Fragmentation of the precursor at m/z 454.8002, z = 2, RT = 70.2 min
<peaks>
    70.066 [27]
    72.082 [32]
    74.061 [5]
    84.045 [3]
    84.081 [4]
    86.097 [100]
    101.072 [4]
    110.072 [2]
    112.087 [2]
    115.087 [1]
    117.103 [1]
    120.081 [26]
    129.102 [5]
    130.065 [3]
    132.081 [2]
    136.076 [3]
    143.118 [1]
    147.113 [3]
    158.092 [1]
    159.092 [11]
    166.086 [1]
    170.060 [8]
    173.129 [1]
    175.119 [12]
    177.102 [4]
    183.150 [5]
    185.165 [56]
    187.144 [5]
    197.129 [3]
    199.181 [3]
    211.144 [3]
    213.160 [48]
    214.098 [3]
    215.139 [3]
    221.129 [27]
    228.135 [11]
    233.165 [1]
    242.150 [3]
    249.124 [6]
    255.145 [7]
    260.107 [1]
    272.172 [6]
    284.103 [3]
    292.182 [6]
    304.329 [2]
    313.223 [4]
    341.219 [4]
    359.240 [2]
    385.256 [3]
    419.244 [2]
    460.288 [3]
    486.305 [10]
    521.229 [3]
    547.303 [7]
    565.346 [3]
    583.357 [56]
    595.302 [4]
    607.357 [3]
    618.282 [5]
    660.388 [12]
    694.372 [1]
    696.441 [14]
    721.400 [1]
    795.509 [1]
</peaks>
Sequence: IVIPPTLR - likely
Neutral mass: 907.586 Da
Fragment ions: 175.119 y1 | 486.305 y4 | 583.357 y5 | 292.182 y5++ | 696.441 y6 | 795.509 y7 | 213.160 b2 | 158.092 y1-NH3 | 565.346 y5-H2O | 185.165 a2 | 183.150 int. IP-CO | 187.144 int. TL-CO | 197.129 int. TL-H2O | 211.144 int. IP | 215.139 int. TL | 70.066 P immonium | 72.082 V immonium | 74.061 T immonium | 86.097 L/I immonium | 112.087 R-NH3 immonium

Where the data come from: Protease: trypsin. MS/MS acquired on Q Exactive.